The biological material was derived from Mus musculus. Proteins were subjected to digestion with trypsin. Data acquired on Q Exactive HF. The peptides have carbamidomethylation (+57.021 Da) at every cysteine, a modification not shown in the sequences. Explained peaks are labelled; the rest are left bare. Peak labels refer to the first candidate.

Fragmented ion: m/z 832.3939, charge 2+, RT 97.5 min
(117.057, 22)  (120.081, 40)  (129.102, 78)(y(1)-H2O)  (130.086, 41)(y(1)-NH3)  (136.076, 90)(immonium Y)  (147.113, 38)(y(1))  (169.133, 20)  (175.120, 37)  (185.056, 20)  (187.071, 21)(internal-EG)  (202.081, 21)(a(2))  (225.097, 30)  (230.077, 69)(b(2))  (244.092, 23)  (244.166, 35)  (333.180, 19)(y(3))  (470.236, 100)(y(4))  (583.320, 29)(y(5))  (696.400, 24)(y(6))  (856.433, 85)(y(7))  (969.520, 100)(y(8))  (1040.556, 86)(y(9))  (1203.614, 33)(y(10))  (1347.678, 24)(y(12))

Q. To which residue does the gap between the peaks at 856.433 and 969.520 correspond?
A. With a residue mass of 113.084, leucine or isoleucine (L/I) matches the gap of 113.087.

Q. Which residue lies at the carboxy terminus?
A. Residue: lysine (K).

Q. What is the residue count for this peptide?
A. Residues: 15.

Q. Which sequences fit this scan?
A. DNSGSYALCLLHEGK, 99%

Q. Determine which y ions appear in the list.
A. y1, y3, y4, y5, y6, y7, y8, y9, y10 and y12.

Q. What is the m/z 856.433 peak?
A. The ion at m/z 856.433 is y(7), corresponding to the last 7 residues (CLLHEGK), charge 1+.